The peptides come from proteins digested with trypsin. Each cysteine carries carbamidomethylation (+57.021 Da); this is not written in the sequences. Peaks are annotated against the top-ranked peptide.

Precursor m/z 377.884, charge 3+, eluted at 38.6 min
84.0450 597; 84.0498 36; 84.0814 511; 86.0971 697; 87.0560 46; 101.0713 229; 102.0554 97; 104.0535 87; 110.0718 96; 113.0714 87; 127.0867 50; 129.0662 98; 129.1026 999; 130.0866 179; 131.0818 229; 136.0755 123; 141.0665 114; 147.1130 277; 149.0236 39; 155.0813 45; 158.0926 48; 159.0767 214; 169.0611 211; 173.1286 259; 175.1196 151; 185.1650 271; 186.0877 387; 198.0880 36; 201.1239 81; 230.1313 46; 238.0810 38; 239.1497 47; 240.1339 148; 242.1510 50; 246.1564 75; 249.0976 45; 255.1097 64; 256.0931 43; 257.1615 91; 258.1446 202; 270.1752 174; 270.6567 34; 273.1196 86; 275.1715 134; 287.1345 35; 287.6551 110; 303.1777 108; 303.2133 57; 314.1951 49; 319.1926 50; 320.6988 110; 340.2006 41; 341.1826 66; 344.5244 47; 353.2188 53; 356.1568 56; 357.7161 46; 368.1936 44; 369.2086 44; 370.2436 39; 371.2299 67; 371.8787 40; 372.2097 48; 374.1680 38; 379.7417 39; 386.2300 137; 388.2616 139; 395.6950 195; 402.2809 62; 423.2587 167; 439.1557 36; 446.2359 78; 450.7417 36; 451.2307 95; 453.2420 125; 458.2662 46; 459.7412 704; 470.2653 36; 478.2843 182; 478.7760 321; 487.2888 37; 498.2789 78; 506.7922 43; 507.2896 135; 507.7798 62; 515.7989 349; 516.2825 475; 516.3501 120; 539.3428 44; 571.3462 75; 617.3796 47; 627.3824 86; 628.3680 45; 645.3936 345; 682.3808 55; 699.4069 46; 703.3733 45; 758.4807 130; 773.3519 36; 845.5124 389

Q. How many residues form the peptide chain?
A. Number of residues: 10.

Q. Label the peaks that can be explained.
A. y1 +K (147.1130), y2 +Q (275.1715), y4 +KI (516.3501), y5 +E (645.3936), y6 +I (758.4807), y6++ (379.7417), y7 +S (845.5124), y7++ (423.2587), y8++ +Q (487.2888), y9++ +G (515.7989), b2 +TG (159.0767), b3 +Q (287.1345), b4 +S (374.1680), y1-H2O (129.1026), y1-NH3 (130.0866), y2-H2O (257.1615), y2-NH3 (258.1446), y3-H2O (370.2436), y3-NH3 (371.2299), y5-H2O (627.3824), y5-NH3 (628.3680), y5-H2O++ (314.1951), y8-H2O++ (478.2843), y8-NH3++ (478.7760), y9-H2O++ (506.7922), y9-NH3++ (507.2896), b2-H2O (141.0665), b4-H2O (356.1568), a2 (131.0818), parent-H2O+++ (371.8787), parent-NH3+++ (372.2097), internal GQS-H2O (255.1097), internal GQS (273.1196), imm. E-H2O (84.0450), imm. K-NH3 (84.0814), imm. L/I (86.0971), imm. Q (101.0713), imm. E (102.0554)

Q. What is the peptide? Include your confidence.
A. TGQSIEKIQK
Probability: 0.99

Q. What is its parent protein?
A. ATP-dependent Clp protease proteolytic subunit (clpP, P63785), residues 158 to 167.